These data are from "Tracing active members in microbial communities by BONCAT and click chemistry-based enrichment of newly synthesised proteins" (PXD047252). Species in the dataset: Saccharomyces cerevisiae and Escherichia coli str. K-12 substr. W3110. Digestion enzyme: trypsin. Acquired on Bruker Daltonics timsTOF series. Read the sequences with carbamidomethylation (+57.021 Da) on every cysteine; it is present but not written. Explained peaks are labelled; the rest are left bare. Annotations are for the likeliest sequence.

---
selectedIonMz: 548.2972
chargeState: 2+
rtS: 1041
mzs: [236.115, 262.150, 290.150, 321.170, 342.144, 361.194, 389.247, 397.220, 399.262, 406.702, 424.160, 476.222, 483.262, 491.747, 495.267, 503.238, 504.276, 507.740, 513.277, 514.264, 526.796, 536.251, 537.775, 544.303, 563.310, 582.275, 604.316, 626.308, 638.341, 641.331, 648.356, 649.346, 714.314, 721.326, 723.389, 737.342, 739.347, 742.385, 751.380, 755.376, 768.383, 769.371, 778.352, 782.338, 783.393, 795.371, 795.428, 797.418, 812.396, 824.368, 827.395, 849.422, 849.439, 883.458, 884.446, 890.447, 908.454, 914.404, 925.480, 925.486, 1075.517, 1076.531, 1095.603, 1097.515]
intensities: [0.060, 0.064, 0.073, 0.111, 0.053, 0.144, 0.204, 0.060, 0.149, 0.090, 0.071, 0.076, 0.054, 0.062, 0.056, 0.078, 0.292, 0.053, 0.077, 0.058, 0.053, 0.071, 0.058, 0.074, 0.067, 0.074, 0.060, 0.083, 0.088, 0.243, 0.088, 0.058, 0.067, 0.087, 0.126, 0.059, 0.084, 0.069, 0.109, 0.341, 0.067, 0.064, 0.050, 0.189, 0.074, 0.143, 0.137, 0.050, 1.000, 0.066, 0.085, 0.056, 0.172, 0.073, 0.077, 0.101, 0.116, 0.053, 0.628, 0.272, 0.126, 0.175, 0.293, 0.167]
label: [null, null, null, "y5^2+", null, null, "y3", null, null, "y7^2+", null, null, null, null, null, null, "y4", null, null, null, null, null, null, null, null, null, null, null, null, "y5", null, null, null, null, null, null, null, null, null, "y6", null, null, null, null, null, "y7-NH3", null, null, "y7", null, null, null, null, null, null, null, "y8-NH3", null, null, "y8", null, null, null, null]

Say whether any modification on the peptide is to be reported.
Nope.

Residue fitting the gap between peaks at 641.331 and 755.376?
With a residue mass of 114.043, asparagine (N) matches the gap of 114.045.

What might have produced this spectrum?
AVIGNHDTLR, high, 99%

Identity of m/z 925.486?
The ion y8 gives the peak at m/z 925.486; it corresponds to the last 8 residues (IGNHDTLR), charge 1+.

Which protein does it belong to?
Formyltetrahydrofolate deformylase (purU, P37051, Escherichia coli), residues 116 to 125.